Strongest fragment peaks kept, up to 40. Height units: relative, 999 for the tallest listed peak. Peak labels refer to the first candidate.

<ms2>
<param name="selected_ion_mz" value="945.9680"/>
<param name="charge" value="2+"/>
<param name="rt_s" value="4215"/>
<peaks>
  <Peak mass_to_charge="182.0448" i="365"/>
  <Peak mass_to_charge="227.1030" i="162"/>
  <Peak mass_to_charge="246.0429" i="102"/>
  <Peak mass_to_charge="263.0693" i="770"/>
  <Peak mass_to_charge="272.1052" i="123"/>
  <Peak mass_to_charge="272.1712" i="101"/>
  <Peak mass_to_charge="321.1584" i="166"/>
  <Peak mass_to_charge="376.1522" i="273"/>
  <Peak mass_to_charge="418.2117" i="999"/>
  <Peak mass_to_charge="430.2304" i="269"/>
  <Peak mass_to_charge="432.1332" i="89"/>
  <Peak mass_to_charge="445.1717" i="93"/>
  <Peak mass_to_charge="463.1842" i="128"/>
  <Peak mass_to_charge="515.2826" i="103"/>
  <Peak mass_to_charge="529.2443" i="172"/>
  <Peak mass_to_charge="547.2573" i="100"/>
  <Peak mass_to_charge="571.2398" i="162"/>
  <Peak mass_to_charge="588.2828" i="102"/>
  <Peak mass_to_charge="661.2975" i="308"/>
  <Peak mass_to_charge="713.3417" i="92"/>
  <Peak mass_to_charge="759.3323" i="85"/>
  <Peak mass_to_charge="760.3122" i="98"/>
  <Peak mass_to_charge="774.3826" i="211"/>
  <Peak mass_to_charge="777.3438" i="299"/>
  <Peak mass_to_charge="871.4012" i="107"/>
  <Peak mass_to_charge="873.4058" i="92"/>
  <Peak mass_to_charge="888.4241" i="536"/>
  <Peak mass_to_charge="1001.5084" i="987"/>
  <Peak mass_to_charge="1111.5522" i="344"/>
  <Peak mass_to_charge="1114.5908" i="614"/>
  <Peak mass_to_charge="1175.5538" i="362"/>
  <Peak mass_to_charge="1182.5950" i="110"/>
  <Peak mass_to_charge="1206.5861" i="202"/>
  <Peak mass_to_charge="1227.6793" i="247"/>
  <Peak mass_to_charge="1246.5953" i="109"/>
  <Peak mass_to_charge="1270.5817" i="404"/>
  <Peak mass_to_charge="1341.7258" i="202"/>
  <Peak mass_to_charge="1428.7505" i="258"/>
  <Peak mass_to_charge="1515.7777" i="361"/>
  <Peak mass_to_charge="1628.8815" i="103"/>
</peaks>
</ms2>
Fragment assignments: y2 +C(pam)K = 321.16, y3 +P = 418.21, y4 +E = 547.26, y5 +N = 661.30, y6 +L = 774.38, y7 +N = 888.42, y8 +L = 1001.51, y9 +I = 1114.59, y10 +L = 1227.68, y11 +N = 1341.73, y12 +S = 1428.75, y13 +S = 1515.78, y14 +L = 1628.88, b2 +DM(ox) = 263.07, b3 +L = 376.15, b4 +S = 463.18, b7 +SNL = 777.34, y4-H2O = 529.24, y7-NH3 = 871.40, b4-H2O = 445.17, b7-CH4SO = 713.34, b7-H2O = 759.33, b7-NH3 = 760.31, b8-NH3 = 873.41, internal EP = 227.10, internal PC(pam) = 272.11
Putative peptide: DM(ox)LSSNLILNLNEPC(pam)K
Match confidence: favoured, 75%
Neutral mass: 1889.921 Da

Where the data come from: The sample was obtained from Segatella baroniae B14. The sample: strain: B14; material: cells; medium: M2-B. Digested with trypsin. Fragment spectra were generated by HCD and measured on Q Exactive HF.